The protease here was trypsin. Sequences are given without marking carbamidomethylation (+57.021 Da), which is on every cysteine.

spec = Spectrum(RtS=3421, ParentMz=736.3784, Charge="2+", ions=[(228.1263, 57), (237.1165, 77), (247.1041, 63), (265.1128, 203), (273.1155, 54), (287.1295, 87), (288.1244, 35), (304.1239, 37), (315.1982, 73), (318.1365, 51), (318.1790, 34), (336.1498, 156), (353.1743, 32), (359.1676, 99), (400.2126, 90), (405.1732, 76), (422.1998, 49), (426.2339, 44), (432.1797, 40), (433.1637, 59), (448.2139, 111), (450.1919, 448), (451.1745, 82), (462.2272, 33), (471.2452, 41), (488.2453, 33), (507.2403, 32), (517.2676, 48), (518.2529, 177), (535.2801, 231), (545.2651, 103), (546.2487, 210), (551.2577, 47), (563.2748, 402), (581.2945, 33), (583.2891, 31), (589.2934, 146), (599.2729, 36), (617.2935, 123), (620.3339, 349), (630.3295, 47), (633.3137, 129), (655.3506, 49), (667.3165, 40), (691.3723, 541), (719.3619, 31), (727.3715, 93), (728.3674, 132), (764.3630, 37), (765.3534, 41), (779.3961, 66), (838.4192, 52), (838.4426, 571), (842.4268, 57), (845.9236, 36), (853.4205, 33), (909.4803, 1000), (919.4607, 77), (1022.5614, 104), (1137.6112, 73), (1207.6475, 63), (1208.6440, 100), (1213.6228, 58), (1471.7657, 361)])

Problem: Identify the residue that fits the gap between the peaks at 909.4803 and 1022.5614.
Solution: The two peaks differ by 113.0811; this matches leucine or isoleucine (L/I), residue mass 113.0841.

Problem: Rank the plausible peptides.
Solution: YTANIAFAGFTAPK (very strong)

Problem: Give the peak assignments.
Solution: 909.4803 [y9], 838.4426 [y8], 691.3723 [y7], 450.1919 [b4], 563.2748 [b5], 620.3339 [y6], 535.2801 [a5], 546.2487 [b5-NH3], 265.1128 [b2], 336.1498 [b3], 617.2935 [b6-NH3], 1022.5614 [y10], 545.2651 [b5-H2O], 727.3715 [prec-H2O 2+], 400.2126 [internal-TANI], 315.1982 [y3], 247.1041 [b2-H2O], 1207.6475 [y12], 433.1637 [b4-NH3], 318.1365 [b3-H2O], 422.1998 [a4], 432.1797 [b4-H2O], 764.3630 [b7-NH3]

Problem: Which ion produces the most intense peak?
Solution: At m/z 909.4803: y9, corresponding to the last 9 residues (AFAGFTAPK), charge 1+.